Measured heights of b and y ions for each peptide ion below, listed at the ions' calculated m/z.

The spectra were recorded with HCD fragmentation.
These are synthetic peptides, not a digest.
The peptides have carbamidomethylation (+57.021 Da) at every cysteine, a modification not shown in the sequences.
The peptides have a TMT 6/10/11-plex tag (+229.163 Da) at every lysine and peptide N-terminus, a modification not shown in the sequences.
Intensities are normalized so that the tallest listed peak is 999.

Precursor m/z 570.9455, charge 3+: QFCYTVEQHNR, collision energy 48
120.0811 [290] "immonium F" | 175.1190 [200] "y1" | 213.6140 [30] "y3++" | 289.1619 [130] "y2" |
358.2288 [999] "b1" | 426.2208 [120] "y3" | 505.2972 [420] "b2" | 554.2794 [100] "y4" |
665.3278 [270] "b3" | 683.3220 [100] "y5" | 782.3904 [60] "y6" | 828.3912 [40] "b4" |
883.4380 [20] "y7" | 929.4388 [10] "b5"

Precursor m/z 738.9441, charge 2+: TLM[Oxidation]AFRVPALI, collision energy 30
132.1019 [40] "y1" | 245.1860 [150] "y2" | 331.2179 [300] "b1" | 413.2758 [330] "y4" |
444.3019 [240] "b2" | 483.2756 [280] "b6++" | 512.3442 [80] "y5" | 532.8098 [330] "b7++" |
591.3373 [130] "b3" | 616.8548 [370] "b9++" | 662.3745 [80] "b4" | 668.4454 [80] "y6" |
673.3968 [999] "b10++" | 886.5509 [170] "y8" | 1064.6124 [50] "b7" | 1146.6704 [110] "y10"

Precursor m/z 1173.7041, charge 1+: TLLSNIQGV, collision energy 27
303.1663 [20] "y3" | 331.2179 [120] "b1" | 444.3019 [280] "b2" | 557.3860 [490] "b3" |
644.4180 [290] "b4" | 758.4610 [609] "b5" | 871.5450 [999] "b6" | 999.6036 [729] "b7" |
1056.6251 [220] "b8"